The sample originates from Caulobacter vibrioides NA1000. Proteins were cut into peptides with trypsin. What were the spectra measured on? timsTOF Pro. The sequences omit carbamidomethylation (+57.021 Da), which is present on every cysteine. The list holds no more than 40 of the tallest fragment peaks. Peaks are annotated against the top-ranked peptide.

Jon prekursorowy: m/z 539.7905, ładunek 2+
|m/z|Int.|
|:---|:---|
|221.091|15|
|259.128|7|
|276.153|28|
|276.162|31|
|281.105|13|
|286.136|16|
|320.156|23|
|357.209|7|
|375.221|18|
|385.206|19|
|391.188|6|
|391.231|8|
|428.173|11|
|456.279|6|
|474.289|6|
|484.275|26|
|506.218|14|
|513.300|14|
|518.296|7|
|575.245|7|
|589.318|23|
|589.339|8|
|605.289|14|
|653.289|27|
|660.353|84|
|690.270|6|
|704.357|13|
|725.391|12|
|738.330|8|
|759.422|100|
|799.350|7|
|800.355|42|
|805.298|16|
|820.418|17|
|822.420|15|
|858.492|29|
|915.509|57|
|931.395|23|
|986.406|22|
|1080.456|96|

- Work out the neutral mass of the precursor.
  Neutral mass = 2 × (m/z − 1.00728) = 1077.566 Da.

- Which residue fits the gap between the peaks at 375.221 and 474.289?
  The gap comes to 99.068. The residue that fits is valine (V), residue mass 99.068.

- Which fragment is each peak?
  y7 759.422
y6 660.353
y9 915.509
y8 858.492
y2 276.153
b3 320.156
y5 589.318
int VVAD 385.206
y3 375.221
int VAD 286.136
b2 221.091
b6 605.289
b7 704.357
y3-H2O 357.209
y2-NH3 259.128
y4-H2O 456.279
y4 474.289

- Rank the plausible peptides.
  YGVVADVVKE
Probability correct: 0.99

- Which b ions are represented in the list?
  b2, b3, b6 and b7.

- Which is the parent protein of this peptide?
  Phosphomannomutase/phosphoglucomutase (CCNA_02347, A0A0H3CAF5), residues 407 to 416.

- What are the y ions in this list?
  y2, y3, y4, y5, y6, y7, y8 and y9.